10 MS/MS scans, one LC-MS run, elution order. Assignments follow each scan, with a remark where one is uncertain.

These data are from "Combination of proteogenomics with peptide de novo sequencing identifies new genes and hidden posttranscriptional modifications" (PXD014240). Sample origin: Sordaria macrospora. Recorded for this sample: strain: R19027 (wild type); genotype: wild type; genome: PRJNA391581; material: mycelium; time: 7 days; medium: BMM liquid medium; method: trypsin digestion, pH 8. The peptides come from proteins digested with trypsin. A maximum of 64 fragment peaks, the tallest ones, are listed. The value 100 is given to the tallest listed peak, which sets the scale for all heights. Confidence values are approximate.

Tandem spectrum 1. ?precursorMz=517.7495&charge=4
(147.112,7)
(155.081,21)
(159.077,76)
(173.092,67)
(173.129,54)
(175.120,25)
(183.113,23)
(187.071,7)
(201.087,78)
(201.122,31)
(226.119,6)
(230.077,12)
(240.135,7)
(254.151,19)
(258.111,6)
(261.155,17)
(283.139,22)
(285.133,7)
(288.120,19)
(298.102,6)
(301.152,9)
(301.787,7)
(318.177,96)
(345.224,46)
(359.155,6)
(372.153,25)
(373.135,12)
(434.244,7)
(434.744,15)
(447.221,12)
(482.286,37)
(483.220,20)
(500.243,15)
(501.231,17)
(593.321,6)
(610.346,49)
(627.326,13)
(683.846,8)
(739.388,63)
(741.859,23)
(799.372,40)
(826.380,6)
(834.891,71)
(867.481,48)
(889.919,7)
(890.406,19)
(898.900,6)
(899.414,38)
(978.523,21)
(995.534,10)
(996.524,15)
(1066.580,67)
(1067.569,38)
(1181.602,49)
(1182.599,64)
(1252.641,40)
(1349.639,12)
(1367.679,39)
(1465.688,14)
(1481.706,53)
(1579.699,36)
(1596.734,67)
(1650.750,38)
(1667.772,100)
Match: ISAEADN(deam)NADAQKEQHGIR - more likely than not or ISAEADNN(deam)ADAQKEQHGIR - less likely or ISAEADNNADAQKEQHGIR with an M+1 precursor - less likely or ISAEADNNADAQ(deam)KEQHGIR - less likely
Marked peaks for the leading candidate:
- 159.077: int SA
- 173.092: int AE-CO
- 173.129: a2
- 175.120: y1
- 183.113: b2-H2O
- 187.071: int AD
- 201.087: int AE
- 201.122: b2
- 230.077: int N(deam)N
- 254.151: b3-H2O
- 258.111: int EQ
- 288.120: int SAE
- 345.224: y3
- 359.155: int SAEA
- 372.153: int NADA
- 434.244: y7^2+
- 482.286: y4
- 593.321: y5-NH3
- 610.346: y5
- 683.846: y12^2+
- 739.388: y6
- 867.481: y7
- 889.919: y16-H2O^2+
- 890.406: y16-NH3^2+
- 898.900: y16^2+
- 978.523: y8-NH3
- 995.534: y8
- 1066.580: y9
- 1181.602: y10
- 1182.599: y10 isotope
- 1252.641: y11
- 1349.639: y12-NH3
- 1481.706: y13
- 1579.699: y14-NH3
- 1596.734: y14
- 1650.750: y15-NH3
- 1667.772: y15

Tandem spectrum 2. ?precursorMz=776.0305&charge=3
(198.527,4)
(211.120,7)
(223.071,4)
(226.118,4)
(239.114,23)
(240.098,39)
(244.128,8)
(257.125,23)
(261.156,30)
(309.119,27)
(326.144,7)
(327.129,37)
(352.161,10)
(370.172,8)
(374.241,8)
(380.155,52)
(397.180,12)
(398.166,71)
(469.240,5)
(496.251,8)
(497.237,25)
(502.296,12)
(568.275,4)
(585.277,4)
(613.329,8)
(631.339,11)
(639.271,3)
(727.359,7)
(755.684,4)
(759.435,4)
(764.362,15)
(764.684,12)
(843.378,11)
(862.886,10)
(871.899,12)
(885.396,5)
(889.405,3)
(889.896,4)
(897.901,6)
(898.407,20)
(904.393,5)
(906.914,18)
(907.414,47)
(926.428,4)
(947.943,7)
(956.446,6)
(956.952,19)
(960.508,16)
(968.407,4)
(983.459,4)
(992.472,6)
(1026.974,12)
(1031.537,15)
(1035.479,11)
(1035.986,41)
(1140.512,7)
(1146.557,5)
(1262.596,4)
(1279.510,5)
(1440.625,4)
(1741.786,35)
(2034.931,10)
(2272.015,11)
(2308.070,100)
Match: QQSAVAGSGTGVDDASNKEQINK + a sodium ion in place of a proton (+21.982 Da) (site open) - highly likely
Marked peaks:
- 239.114: b2-H2O
- 240.098: b2-NH3
- 244.128: y2-NH3
- 257.125: b2
- 261.156: y2
- 326.144: b3-H2O
- 327.129: b3-NH3
- 374.241: y3
- 397.180: b4-H2O
- 398.166: b4-NH3
- 496.251: b5-H2O
- 497.237: b5-NH3
- 502.296: y4
- 568.275: b6-NH3
- 613.329: y5-H2O
- 631.339: y5
- 759.435: y6
- 862.886: y17-NH3^2+
- 897.901: y18-H2O^2+
- 898.407: y18-NH3^2+
- 904.393: b19-NH3^2+
- 906.914: y18^2+
- 926.428: b11-H2O
- 947.943: y19-NH3^2+
- 956.446: y19^2+
- 960.508: y8
- 968.407: b20-NH3^2+
- 983.459: y20-NH3^2+
- 1026.974: y21-NH3^2+
- 1031.537: y9
- 1035.479: y21^2+
- 1146.557: y10
- 1741.786: y17

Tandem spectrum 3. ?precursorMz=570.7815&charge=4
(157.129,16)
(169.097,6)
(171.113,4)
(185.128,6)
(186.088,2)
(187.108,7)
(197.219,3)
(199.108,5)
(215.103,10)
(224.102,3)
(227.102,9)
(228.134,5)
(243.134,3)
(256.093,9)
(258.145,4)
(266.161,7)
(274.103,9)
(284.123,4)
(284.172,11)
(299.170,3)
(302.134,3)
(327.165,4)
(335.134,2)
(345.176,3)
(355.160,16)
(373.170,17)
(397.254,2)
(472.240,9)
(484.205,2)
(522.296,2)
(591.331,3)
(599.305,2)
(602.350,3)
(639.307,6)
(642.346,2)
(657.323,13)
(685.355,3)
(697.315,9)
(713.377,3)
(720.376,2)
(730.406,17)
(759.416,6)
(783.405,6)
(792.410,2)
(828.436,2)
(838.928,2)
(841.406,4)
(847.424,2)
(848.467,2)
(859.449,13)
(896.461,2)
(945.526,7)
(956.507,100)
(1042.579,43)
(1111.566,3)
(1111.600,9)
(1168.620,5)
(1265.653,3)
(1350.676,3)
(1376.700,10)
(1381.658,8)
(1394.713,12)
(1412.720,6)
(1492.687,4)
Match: VDSAVQGLEATS(ph)PPKEGHIHK - highly likely
Marked peaks:
- 187.108: a2
- 215.103: b2
- 256.093: int DSA-H2O
- 258.145: int SAV
- 266.161: y2-H2O
- 274.103: int DSA
- 284.123: b3-H2O
- 284.172: y2
- 299.170: int AVQ
- 302.134: b3
- 345.176: a4
- 355.160: b4-H2O
- 373.170: b4
- 397.254: y3
- 472.240: b5
- 591.331: y5
- 639.307: b7-H2O
- 642.346: y12-H3PO4^2+
- 657.323: b7
- 720.376: y6
- 848.467: y7
- 945.526: y8
- 1042.579: y9
- 1111.600: y10-H3PO4
- 1381.658: y12
- 1412.720: y13-H3PO4
- 1492.687: y13-H2O

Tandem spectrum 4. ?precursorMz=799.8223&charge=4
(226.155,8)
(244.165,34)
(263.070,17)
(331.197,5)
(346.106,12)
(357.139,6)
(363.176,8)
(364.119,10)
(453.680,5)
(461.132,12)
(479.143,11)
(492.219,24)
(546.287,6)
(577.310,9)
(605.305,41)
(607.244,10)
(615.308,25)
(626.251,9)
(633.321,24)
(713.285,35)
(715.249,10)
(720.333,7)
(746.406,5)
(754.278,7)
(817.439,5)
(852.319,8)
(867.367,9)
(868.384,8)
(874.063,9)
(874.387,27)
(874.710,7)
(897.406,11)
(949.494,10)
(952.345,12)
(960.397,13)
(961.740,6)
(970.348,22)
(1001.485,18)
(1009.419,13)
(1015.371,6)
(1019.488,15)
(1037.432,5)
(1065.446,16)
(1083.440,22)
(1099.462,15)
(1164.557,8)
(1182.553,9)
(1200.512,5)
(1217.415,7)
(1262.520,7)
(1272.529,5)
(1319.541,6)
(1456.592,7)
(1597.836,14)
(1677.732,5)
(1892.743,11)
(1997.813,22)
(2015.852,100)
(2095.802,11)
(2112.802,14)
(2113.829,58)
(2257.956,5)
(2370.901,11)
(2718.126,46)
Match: DTM(ox)DPGAHELPGS(ph)DNEDHYSDAISGSASPK - less likely or DTM(ox)DPGAHELPGSDNEDHYS(ph)DAISGSASPK - less likely or DTM(ox)DPGAHELPGSDNEDHYSDAIS(ph)GSASPK - less likely or DTM(ox)DPGAHELPGSDNEDHYSDAISGS(ph)ASPK - less likely
Marked peaks for the leading candidate:
- 226.155: y2-H2O
- 244.165: y2
- 263.070: int M(ox)D
- 331.197: y3
- 346.106: b3-H2O
- 363.176: int PGAH
- 364.119: b3
- 461.132: b4-H2O
- 479.143: b4
- 492.219: int PGAHE
- 546.287: y6
- 605.305: int PGAHEL
- 615.308: y7-H2O
- 633.321: y7
- 746.406: y8
- 817.439: y9
- 952.345: b9-H2O
- 970.348: b9
- 1001.485: y11-H2O
- 1083.440: b10
- 1164.557: y12-H2O
- 1182.553: y12
- 1217.415: b22-NH3^2+
- 1677.732: y16
- 2015.852: y20-H3PO4
- 2095.802: y20-H2O
- 2113.829: y20
- 2718.126: y26

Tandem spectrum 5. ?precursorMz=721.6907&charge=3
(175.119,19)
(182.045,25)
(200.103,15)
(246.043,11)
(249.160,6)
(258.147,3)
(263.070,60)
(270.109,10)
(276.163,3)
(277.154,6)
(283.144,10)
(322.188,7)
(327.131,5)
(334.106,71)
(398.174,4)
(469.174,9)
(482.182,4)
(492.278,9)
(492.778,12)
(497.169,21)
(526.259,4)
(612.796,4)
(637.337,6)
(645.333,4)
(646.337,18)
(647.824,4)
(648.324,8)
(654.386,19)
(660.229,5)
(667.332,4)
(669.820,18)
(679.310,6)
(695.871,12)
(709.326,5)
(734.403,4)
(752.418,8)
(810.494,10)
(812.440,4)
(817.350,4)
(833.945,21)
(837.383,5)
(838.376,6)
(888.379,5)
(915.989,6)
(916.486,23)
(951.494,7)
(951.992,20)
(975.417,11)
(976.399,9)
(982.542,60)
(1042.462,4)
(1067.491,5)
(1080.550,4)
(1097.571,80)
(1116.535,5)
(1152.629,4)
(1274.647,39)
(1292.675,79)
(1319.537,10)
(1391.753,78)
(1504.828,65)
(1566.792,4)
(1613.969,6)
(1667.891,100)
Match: DM(ox)AYYIVPPN(deam)GDRPLTPAR - almost certain
Marked peaks:
- 175.119: y1
- 249.160: int YI-CO
- 263.070: b2
- 270.109: b3-CH4SO
- 277.154: int YI
- 327.131: int YY
- 334.106: b3
- 469.174: a4
- 497.169: b4
- 637.337: y12-H2O^2+
- 646.337: y12^2+
- 654.386: y6
- 660.229: b5
- 695.871: y13^2+
- 752.418: y14^2+
- 810.494: y7
- 833.945: y15^2+
- 982.542: y9
- 1080.550: y10-NH3
- 1097.571: y10
- 1274.647: y12-NH3

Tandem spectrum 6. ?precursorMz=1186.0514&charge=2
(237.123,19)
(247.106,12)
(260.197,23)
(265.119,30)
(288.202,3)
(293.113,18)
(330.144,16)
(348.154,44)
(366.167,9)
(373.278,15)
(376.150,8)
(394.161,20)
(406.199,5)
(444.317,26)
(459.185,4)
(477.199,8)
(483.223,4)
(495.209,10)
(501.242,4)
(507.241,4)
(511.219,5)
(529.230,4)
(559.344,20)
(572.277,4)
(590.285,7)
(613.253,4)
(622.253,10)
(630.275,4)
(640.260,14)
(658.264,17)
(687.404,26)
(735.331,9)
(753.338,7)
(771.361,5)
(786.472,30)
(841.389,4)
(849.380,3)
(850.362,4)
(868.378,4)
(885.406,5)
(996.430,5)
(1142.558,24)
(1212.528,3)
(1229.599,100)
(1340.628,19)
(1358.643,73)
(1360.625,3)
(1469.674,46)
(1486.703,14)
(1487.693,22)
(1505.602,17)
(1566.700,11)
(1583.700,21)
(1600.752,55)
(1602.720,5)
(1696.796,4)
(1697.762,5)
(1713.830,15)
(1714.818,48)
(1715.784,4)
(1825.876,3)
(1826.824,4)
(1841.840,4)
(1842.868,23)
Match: YTTYELNQESD(-h2o)GSDVQDALLK - about even or YTTYELNQESDGSD(-h2o)VQDALLK - about even or YTTYELNQESDGS(-h2o)DVQDALLK - less likely
Marked peaks for the leading candidate:
- 237.123: a2
- 247.106: b2-H2O
- 260.197: y2
- 265.119: b2
- 293.113: int YE
- 348.154: b3-H2O
- 366.167: b3
- 373.278: y3
- 376.150: int TYE-H2O
- 394.161: int TYE
- 406.199: int YEL
- 444.317: y4
- 459.185: int NQES
- 495.209: int TTYE
- 507.241: int TYEL
- 511.219: b4-H2O
- 529.230: b4
- 559.344: y5
- 630.275: a5
- 640.260: b5-H2O
- 658.264: b5
- 687.404: y6
- 753.338: b6-H2O
- 771.361: b6
- 786.472: y7
- 868.378: b7-NH3
- 885.406: b7
- 996.430: b8-NH3
- 1142.558: y11
- 1229.599: y12
- 1340.628: y13-H2O
- 1358.643: y13
- 1469.674: y14-NH3
- 1486.703: y14
- 1583.700: y15-NH3
- 1600.752: y15
- 1696.796: y16-NH3
- 1713.830: y16
- 1842.868: y17

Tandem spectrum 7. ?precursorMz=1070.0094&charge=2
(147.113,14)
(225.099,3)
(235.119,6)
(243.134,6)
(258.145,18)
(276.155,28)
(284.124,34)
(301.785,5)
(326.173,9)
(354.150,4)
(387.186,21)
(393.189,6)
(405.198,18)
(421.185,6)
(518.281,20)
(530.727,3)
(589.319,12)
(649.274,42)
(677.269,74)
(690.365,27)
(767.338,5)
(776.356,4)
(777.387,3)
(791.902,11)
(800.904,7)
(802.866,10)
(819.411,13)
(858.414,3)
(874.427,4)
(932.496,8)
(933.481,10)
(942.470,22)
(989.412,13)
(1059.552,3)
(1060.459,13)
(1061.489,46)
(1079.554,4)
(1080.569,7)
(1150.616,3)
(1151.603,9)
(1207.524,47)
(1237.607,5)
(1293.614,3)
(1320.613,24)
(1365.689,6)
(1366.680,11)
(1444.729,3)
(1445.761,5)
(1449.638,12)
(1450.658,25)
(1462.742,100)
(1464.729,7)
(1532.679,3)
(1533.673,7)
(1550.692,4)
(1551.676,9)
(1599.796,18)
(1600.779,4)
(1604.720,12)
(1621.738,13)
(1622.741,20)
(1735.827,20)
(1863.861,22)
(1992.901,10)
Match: C(pyrocam)LPADHPSQAFLETALEEK - more likely than not
Marked peaks:
- 147.113: y1
- 235.119: int HP
- 243.134: int LE
- 258.145: y2-H2O
- 276.155: y2
- 284.124: int PAD
- 354.150: b3
- 387.186: y3-H2O
- 405.198: y3
- 421.185: int PADH
- 518.281: y4
- 530.727: b10^2+
- 589.319: y5
- 649.274: a6
- 677.269: b6
- 690.365: y6
- 767.338: b14-NH3^2+
- 791.902: y14-NH3^2+
- 802.866: b15-NH3^2+
- 819.411: y7
- 932.496: y8
- 989.412: b9
- 1060.459: b10
- 1061.489: parent-NH3^2+
- 1079.554: y9
- 1150.616: y10
- 1207.524: b11
- 1320.613: b12
- 1365.689: y12
- 1444.729: y13-H2O
- 1449.638: b13
- 1462.742: y13
- 1532.679: b14-H2O
- 1533.673: b14-NH3
- 1550.692: b14
- 1599.796: y14
- 1604.720: b15-NH3
- 1621.738: b15
- 1622.741: b15 isotope
- 1863.861: b17
- 1992.901: b18

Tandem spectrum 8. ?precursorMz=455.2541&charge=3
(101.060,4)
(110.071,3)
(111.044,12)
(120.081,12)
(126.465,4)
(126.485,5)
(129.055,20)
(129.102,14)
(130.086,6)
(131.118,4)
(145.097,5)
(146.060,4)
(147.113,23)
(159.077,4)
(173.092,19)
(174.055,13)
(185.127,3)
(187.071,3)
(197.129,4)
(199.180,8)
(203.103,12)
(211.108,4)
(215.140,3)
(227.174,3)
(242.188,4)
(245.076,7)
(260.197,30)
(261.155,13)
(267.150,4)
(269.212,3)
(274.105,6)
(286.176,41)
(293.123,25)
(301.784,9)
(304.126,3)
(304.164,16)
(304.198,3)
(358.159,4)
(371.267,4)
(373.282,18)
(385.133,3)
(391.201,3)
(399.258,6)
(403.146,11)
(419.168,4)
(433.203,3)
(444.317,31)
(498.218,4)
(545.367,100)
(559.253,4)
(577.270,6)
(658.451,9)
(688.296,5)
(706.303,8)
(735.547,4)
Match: LW(kyn)SADEITALLK - highly likely
Marked peaks:
- 129.102: y1-H2O
- 130.086: y1-NH3
- 145.097: int TA-CO
- 147.113: y1
- 159.077: int SA
- 173.092: int TA
- 185.127: int AL
- 187.071: int AD
- 197.129: int IT-H2O
- 199.180: int LL-CO
- 215.140: int IT
- 227.174: int LL
- 242.188: y2-H2O
- 245.076: int DE
- 260.197: y2
- 274.105: int SAD
- 286.176: int ITA
- 304.164: b2
- 358.159: int DEI
- 373.282: y3
- 391.201: b3
- 399.258: int ITAL
- 403.146: int SADE
- 444.317: y4
- 545.367: y5
- 559.253: b5-H2O
- 577.270: b5
- 658.451: y6
- 688.296: b6-H2O
- 706.303: b6

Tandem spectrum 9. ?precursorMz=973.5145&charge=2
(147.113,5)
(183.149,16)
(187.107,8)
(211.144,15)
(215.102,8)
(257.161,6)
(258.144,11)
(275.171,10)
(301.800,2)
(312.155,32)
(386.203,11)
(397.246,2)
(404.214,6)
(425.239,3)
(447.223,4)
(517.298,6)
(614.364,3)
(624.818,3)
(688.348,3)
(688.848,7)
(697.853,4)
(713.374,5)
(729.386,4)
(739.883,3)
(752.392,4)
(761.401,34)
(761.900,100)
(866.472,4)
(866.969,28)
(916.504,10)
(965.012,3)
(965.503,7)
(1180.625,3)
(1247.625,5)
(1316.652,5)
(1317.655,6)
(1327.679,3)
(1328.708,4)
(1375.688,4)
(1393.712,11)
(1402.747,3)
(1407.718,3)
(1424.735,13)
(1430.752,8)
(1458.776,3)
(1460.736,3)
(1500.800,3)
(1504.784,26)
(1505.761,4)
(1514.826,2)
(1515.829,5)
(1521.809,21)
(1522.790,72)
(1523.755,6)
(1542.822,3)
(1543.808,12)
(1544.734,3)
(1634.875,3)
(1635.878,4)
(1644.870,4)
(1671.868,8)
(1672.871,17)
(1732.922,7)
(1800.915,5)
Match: DVPLPPFGQLTEIIEQK, carrying a sodium ion in place of a proton (+21.982 Da) at an undetermined site - highly likely
Marked peaks:
- 147.113: y1
- 187.107: a2
- 215.102: b2
- 257.161: y2-H2O
- 258.144: y2-NH3
- 275.171: y2
- 312.155: b3
- 386.203: y3-H2O
- 397.246: a4
- 404.214: y3
- 425.239: b4
- 517.298: y4
- 752.392: y13-H2O^2+
- 761.401: y13^2+
- 866.472: y15^2+
- 965.012: parent-NH3^2+
- 1180.625: y10
- 1316.652: b12
- 1317.655: b12 isotope
- 1327.679: y11
- 1407.718: y12-NH3
- 1424.735: y12
- 1514.826: a14
- 1521.809: y13
- 1542.822: b14
- 1634.875: y14
- 1635.878: y14 isotope
- 1671.868: b15

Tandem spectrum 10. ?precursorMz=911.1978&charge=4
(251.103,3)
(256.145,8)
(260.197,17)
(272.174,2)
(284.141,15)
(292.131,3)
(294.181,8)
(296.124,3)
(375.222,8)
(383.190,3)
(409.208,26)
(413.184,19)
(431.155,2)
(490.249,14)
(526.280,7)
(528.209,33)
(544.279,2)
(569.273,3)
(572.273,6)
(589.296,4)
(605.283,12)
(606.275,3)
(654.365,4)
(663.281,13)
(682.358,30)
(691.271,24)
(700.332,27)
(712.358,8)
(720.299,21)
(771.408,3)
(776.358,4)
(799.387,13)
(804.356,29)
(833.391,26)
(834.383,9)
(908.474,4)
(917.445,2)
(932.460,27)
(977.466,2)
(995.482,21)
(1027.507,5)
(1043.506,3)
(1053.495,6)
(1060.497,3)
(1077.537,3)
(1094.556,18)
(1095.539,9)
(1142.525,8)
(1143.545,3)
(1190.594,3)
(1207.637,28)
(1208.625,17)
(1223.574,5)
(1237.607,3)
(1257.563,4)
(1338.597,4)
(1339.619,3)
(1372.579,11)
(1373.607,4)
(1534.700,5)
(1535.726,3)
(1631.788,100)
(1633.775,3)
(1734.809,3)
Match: WIGPEVPSEVLPWEDYIPPVDYQVIDDN(deam)DIK - almost certain
Marked peaks:
- 256.145: int PW-CO
- 260.197: y2
- 272.174: a2
- 284.141: int PW
- 292.131: int YQ
- 294.181: int PPV
- 375.222: y3
- 383.190: int GPEV
- 409.208: int PPVD
- 413.184: int PWE
- 431.155: int WED
- 490.249: y4
- 528.209: int PWED
- 572.273: int PPVDY
- 605.283: y5
- 654.365: a6
- 682.358: b6
- 691.271: int PWEDY
- 700.332: int PPVDYQ
- 720.299: y6
- 804.356: int PWEDYI
- 833.391: y7
- 932.460: y8
- 977.466: b9-H2O
- 995.482: b9
- 1043.506: y9-NH3
- 1060.497: y9
- 1094.556: b10
- 1207.637: b11
- 1223.574: y10
- 1338.597: y11
- 1534.700: y13
- 1631.788: y14
- 1734.809: b15